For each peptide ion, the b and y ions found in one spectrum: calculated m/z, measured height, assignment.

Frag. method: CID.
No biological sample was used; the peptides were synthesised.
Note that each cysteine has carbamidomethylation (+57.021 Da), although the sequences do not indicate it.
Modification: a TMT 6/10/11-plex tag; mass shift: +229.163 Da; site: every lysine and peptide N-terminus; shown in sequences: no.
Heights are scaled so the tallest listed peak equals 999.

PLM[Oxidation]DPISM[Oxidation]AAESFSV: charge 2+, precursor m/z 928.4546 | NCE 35
• 439.219 — 143 (y4+)
• 440.307 — 71 (b2+)
• 568.261 — 71 (y5+)
• 587.342 — 107 (b3+)
• 639.298 — 71 (y6+)
• 702.369 — 357 (b4+)
• 710.336 — 107 (y7+)
• 799.422 — 36 (b5+)
• 857.371 — 143 (y8+)
• 912.506 — 999 (b6+)
• 944.403 — 143 (y9+)
• 999.538 — 178 (b7+)
• 1146.574 — 393 (b8+)
• 1154.540 — 71 (y11+)
• 1217.611 — 321 (b9+)
• 1269.567 — 71 (y12+)
• 1288.648 — 428 (b10+)
• 1417.690 — 571 (b11+)
• 1504.723 — 107 (b12+)

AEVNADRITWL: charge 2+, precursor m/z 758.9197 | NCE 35
• 301.207 — 220 (b1+)
• 318.181 — 40 (y2+)
• 402.224 — 100 (y6++)
• 430.250 — 370 (b2+)
• 493.267 — 360 (b7++)
• 529.318 — 190 (b3+)
• 532.313 — 20 (y4+)
• 549.809 — 60 (b8++)
• 600.333 — 220 (b9++)
• 643.361 — 220 (b4+)
• 688.414 — 939 (y5+)
• 693.372 — 679 (b10++)
• 714.398 — 180 (b5+)
• 803.441 — 60 (y6+)
• 829.425 — 999 (b6+)
• 874.478 — 110 (y7+)
• 985.526 — 40 (b7+)
• 988.521 — 220 (y8+)
• 1087.589 — 340 (y9+)
• 1098.610 — 30 (b8+)
• 1199.658 — 70 (b9+)
• 1216.632 — 190 (y10+)

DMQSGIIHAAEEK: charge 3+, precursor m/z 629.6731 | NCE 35
• 345.197 — 110 (b1+)
• 376.276 — 270 (y1+)
• 457.251 — 370 (y6++)
• 476.238 — 30 (b2+)
• 505.318 — 270 (y2+)
• 513.793 — 100 (y7++)
• 556.292 — 999 (b8++)
• 570.335 — 50 (y8++)
• 591.811 — 949 (b9++)
• 598.845 — 90 (y9++)
• 604.296 — 90 (b3+)
• 634.361 — 100 (y3+)
• 642.361 — 40 (y10++)
• 691.328 — 200 (b4+)
• 705.398 — 759 (y4+)
• 706.391 — 270 (y11++)
• 748.350 — 210 (b5+)
• 756.372 — 230 (b12++)
• 771.911 — 150 (y12++)
• 776.435 — 679 (y5+)
• 861.434 — 380 (b6+)
• 913.494 — 190 (y6+)
• 974.518 — 589 (b7+)
• 1026.578 — 20 (y7+)